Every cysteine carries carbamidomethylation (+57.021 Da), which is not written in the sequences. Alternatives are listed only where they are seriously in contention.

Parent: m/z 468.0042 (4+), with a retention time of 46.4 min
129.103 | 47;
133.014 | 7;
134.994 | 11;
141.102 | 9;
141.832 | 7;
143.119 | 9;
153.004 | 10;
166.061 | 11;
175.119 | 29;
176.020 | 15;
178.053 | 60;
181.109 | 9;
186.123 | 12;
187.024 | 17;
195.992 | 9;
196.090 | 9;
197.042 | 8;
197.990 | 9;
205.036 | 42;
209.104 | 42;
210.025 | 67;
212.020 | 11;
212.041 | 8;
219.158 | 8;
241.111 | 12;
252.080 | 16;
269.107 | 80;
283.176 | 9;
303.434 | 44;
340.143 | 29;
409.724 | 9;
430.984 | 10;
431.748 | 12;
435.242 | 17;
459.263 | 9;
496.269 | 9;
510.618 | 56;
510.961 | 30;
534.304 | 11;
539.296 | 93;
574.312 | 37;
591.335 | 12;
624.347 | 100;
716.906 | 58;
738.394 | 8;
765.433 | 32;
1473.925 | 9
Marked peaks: {"y1 +R": 175.119, "y4 +PYR": 591.335, "y7^2 +SAL": 431.748, "y9^2 +SQ": 539.296, "y11^2 +GI": 624.347, "y12^3 +K": 459.263, "y13^2 +G": 716.906, "y14^2 +P": 765.433, "y14^3": 510.618, "y15^3 +A": 534.304, "y16^4 +H": 435.242, "b2 +MH": 269.107, "b3 +A": 340.143, "y4-NH3": 574.312, "a2": 241.111, "HA-CO internal": 181.109, "GK internal": 186.123, "HA internal": 209.104, "PGK internal": 283.176}
Putative peptide: MHAPGKGISQSALPYRR - near certain
Calculated mass: 1867.9839 Da
Mass error: +2.0 ppm
Cleavages seen: 10 of 16
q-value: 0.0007
Order taken from the database: G7-I8, S9-Q10, S11-L13, P14-R16

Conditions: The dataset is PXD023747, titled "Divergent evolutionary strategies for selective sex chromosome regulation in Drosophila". This sample is of Drosophila virilis origin. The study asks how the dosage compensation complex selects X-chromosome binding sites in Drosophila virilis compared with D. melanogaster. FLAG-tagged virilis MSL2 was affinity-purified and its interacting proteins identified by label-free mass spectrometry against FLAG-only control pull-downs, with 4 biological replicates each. Recorded for this sample: treatment: FLAG pull-down of MSL2vir-FLAG; extract: anti-FLAG affinity purification, on-bead tryptic digest. Enzyme used for proteolysis: trypsin. Acquisition: HCD on Q Exactive HF.